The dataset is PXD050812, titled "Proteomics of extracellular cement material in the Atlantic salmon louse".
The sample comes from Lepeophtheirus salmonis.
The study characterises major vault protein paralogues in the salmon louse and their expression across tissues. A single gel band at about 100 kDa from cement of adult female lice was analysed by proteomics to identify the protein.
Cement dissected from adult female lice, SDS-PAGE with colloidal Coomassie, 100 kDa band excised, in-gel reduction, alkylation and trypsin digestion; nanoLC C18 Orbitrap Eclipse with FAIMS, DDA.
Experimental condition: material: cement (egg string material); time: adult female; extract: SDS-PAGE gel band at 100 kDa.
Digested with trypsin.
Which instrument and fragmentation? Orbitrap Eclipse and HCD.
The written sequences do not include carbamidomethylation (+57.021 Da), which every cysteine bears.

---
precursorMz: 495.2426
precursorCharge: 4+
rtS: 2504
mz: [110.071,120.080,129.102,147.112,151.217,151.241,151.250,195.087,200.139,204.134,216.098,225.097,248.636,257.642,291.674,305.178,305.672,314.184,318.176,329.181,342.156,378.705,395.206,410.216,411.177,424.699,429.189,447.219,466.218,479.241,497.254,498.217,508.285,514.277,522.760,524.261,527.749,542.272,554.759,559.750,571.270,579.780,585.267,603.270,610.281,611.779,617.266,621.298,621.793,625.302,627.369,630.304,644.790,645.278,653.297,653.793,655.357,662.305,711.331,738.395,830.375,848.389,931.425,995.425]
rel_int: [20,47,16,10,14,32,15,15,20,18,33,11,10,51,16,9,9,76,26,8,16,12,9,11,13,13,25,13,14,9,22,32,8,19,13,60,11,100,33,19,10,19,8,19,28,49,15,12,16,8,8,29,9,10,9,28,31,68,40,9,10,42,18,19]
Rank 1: FGHSLITNIM(ox)HTYENGK, probability 0.99
Molecular formula: C87H132N24O27S | Calculated mass: 1976.9414 Da | Error: -0.1 ppm | Explained intensity: 70% | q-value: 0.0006 | Observed mass: 1976.941 Da
Matched peaks:
110.071,immonium H
120.080,immonium F
129.102,y1-H2O
147.112,y1
195.087,GH internal
204.134,y2
216.098,TN internal
225.097,HS internal
318.176,y3
329.181,ITN internal
342.156,b3
378.705,b7(2+)
395.206,GHSL internal
411.177,b4-H2O
424.699,y7(2+)
429.189,b4
447.219,y4
466.218,y8-CH4SO(2+)
479.241,prec-CH4SO(4+)
498.217,y8(2+)
514.277,a5
522.760,y9-CH4SO(2+)
524.261,b5-H2O
542.272,b5
554.759,y9(2+)
579.780,y10-CH4SO(2+)
603.270,y10-NH3(2+)
610.281,y5
611.779,y10(2+)
630.304,y11-CH4SO(2+)
653.297,y11-H2O(2+)
653.793,y11-NH3(2+)
655.357,b6
662.305,y11(2+)
711.331,y6
738.395,b7-H2O
830.375,y7-H2O
848.389,y7
931.425,y8-CH4SO
995.425,y8